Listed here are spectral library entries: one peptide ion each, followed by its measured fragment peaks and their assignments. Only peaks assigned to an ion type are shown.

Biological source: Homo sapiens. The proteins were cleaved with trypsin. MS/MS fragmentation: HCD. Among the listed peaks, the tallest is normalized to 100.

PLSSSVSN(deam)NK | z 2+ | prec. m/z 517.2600
1) 129.102 30 "y1-H2O"
2) 130.086 9 "y1-NH3"
3) 147.112 14 "y1"
4) 159.112 18 "int(SV-CO)"
5) 183.149 100 "a2"
6) 185.055 4 "int(SN(deam)-H2O)"
7) 187.107 10 "int(SV)"
8) 201.123 6 "int(LS)"
9) 203.066 3 "int(SN(deam))"
10) 211.144 31 "b2"
11) 243.145 4 "y2-H2O"
12) 244.092 6 "int(SSS-H2O)"
13) 244.128 10 "y2-NH3"
14) 261.155 55 "y2"
15) 262.102 3 "int(SSS)"
16) 280.165 3 "b3-H2O"
17) 298.176 9 "b3"
18) 317.108 4 "int(SN(deam)N)"
19) 361.171 3 "int(SSSV)"
20) 367.197 2 "b4-H2O"
21) 376.182 16 "y3"
22) 385.207 2 "b4"
23) 445.203 5 "y4-H2O"
24) 446.187 3 "y4-NH3"
25) 454.228 4 "b5-H2O"
26) 463.213 29 "y4"
27) 472.239 3 "b5"
28) 562.281 7 "y5"
29) 649.314 9 "y6"
30) 736.345 12 "y7"
31) 773.368 3 "b8"
32) 805.362 8 "y8-H2O"
33) 823.376 69 "y8"
34) 918.450 4 "y9-H2O"
35) 936.459 25 "y9"
Match probability: 0.99

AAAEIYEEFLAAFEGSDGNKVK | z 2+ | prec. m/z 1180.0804
1) 120.080 5 "imm(F)"
2) 129.102 14 "y1-H2O"
3) 136.075 10 "imm(Y)"
4) 143.081 19 "b2"
5) 147.113 6 "y1"
6) 201.087 34 "int(AE)"
7) 214.118 35 "b3"
8) 215.138 5 "int(EI-CO)"
9) 243.134 12 "int(EI)"
10) 246.181 10 "y2"
11) 249.159 5 "int(IY-CO)"
12) 256.165 5 "int(LAA)"
13) 272.123 23 "int(AAE)"
14) 277.154 6 "int(IY)"
15) 293.112 14 "int(YE)"
16) 314.170 20 "int(AEI)"
17) 315.165 21 "a4"
18) 325.150 7 "b4-H2O"
19) 343.160 100 "b4"
20) 374.275 8 "y3"
21) 385.207 19 "int(AAEI)"
22) 399.235 8 "int(GNKV)"
23) 406.160 6 "int(EEF)"
24) 406.195 7 "int(EIY)"
25) 422.155 20 "int(YEE)"
26) 428.249 24 "a5"
27) 438.233 5 "b5-H2O"
28) 456.244 27 "b5"
29) 488.318 5 "y4"
30) 535.237 8 "int(EIYE)"
31) 545.339 50 "y5"
32) 569.222 7 "int(YEEF)"
33) 591.316 5 "a6"
34) 619.308 8 "b6"
35) 660.365 10 "y6"
36) 747.398 9 "y7"
37) 748.350 9 "b7"
38) 804.419 38 "y8"
39) 877.390 13 "b8"
40) 915.445 6 "y9-H2O"
41) 933.461 21 "y9"
42) 1024.460 10 "b9"
43) 1080.530 31 "y10"
44) 1134.543 6 "y11-NH3"
45) 1151.566 42 "y11"
46) 1204.594 6 "y12-H2O"
47) 1205.583 7 "y12-NH3"
48) 1222.603 57 "y12"
49) 1335.688 29 "y13"
50) 1465.720 6 "y14-NH3"
51) 1482.755 24 "y14"
52) 1611.796 16 "y15"
53) 1723.826 6 "y16-NH3"
54) 1740.839 15 "y16"
55) 1903.899 16 "y17"
Match probability: 0.99

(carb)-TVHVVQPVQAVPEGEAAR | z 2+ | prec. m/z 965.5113
1) 209.139 3 "int(VH-CO)"
2) 226.118 1 "b2-H2O"
3) 237.134 7 "int(VH)"
4) 246.154 1 "y2"
5) 317.192 4 "y3"
6) 336.202 5 "int(VHV)"
7) 353.192 6 "a3"
8) 381.187 62 "b3"
9) 435.271 1 "int(VHVV)"
10) 452.258 8 "a4"
11) 464.262 5 "int(HVVQ)"
12) 480.255 69 "b4"
13) 503.256 6 "y5"
14) 551.325 2 "a5"
15) 579.323 44 "b5"
16) 632.298 1 "y6"
17) 679.387 4 "a6"
18) 690.359 2 "b6-NH3"
19) 707.381 41 "b6"
20) 712.325 2 "y7-NH3"
21) 729.350 39 "y7"
22) 804.430 2 "b7"
23) 828.420 7 "y8"
24) 835.435 1 "y16-NH3²⁺"
25) 835.936 1 "y16-NH3²⁺ iso1"
26) 843.948 18 "y16²⁺"
27) 893.484 4 "y17²⁺"
28) 893.986 6 "y17²⁺ iso1"
29) 899.455 8 "y9"
30) 903.502 4 "b8"
31) 956.503 2 "prec-H2O²⁺"
32) 956.995 11 "prec-NH3²⁺"
33) 1010.495 1 "y10-NH3"
34) 1027.512 8 "y10"
35) 1031.557 3 "b9"
36) 1102.593 4 "b10"
37) 1126.581 4 "y11"
38) 1184.634 1 "b11-NH3"
39) 1201.667 13 "b11"
40) 1206.611 2 "y12-NH3"
41) 1223.635 100 "y12"
42) 1334.668 12 "y13-NH3"
43) 1351.694 40 "y13"
44) 1427.749 1 "b13"
45) 1433.733 1 "y14-NH3"
46) 1450.761 56 "y14"
47) 1532.799 1 "y15-NH3"
48) 1549.831 17 "y15"
49) 1613.815 1 "b15"
50) 1686.882 1 "y16"
Match probability: 0.99